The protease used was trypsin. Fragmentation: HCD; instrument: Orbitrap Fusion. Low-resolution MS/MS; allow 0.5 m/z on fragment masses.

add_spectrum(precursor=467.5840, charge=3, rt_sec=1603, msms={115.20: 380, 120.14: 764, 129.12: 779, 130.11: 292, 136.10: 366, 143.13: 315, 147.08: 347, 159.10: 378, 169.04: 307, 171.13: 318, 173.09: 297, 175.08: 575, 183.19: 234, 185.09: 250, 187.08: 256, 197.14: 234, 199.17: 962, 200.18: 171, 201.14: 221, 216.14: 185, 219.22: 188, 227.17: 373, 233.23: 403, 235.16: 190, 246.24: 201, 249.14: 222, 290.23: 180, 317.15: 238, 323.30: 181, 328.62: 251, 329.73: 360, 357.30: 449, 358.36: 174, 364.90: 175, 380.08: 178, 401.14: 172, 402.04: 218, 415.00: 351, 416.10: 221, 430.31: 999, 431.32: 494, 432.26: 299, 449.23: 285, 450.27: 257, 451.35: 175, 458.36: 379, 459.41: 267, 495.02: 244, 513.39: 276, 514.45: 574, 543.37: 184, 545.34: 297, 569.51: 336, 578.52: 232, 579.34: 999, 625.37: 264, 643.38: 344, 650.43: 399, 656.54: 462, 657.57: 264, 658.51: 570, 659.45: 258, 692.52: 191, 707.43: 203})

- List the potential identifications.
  {"TQSPESLLDIAAR": "98%"}

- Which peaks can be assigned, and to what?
  430.31 (y4) | 175.08 (y1) | 658.51 (y6) | 650.43 (y12^2) | 329.73 (y6^2) | 569.51 (b11-H2O^2) | 545.34 (y5) | 659.45 (y6+i) | 317.15 (y3 or b3) | 578.52 (b11^2) | 246.24 (y2)

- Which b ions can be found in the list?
  b11.

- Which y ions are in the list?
  y1, y2, y4, y5, y6 and y12.

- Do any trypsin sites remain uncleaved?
  No, none.

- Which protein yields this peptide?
  Zinc finger SWIM domain-containing protein 6 (ZSWIM6, Q9HCJ5), residues 71 to 83.